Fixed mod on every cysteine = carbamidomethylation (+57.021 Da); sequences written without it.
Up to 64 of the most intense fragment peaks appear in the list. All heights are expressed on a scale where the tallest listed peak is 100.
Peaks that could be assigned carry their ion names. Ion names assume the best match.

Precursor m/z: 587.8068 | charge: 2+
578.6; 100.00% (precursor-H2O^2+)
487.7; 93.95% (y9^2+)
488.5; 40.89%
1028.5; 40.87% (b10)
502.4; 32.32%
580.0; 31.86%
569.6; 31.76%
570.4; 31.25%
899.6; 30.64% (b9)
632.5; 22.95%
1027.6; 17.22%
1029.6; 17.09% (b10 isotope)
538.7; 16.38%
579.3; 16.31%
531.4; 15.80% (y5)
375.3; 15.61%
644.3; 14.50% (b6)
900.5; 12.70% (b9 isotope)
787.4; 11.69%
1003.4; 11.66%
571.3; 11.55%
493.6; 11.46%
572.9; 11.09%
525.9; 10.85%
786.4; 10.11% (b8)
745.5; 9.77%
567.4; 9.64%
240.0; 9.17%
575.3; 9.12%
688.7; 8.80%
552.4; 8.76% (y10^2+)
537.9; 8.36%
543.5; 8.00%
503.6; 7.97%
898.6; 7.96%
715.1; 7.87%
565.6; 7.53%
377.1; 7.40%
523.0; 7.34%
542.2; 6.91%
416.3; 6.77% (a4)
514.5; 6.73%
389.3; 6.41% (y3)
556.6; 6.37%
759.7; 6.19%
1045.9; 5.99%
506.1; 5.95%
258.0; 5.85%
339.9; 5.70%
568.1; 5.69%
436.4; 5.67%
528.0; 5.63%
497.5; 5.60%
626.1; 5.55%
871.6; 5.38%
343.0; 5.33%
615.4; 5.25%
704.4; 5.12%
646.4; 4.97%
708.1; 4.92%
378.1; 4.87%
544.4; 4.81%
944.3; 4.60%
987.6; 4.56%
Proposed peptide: AESRAEAALEK
Chance of being right: 0.99
Explained intensity: 39% | Bonds covered: 6 of 10 | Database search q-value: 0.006 | Source protein: Ciliary rootlet coiled-coil, rootletin (Crocc, A0A8I5ZN13) | Organism: Rattus norvegicus | Precursor neutral mass: 1173.599 Da | Stretches of unproven order: S3-E6

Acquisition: The sample originates from Rattus norvegicus. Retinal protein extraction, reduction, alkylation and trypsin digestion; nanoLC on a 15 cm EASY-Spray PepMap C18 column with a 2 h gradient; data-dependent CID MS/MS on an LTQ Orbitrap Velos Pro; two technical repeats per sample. Sample details: strain: Brown Norway; material: retina; health: ocular hypertension; treatment: hypertonic saline episcleral vein injection; time: 3 weeks after ocular hypertension. The protease here was trypsin. What were the spectra measured on? LTQ Orbitrap Velos. The fragment scans are low resolution (about ±0.5 m/z).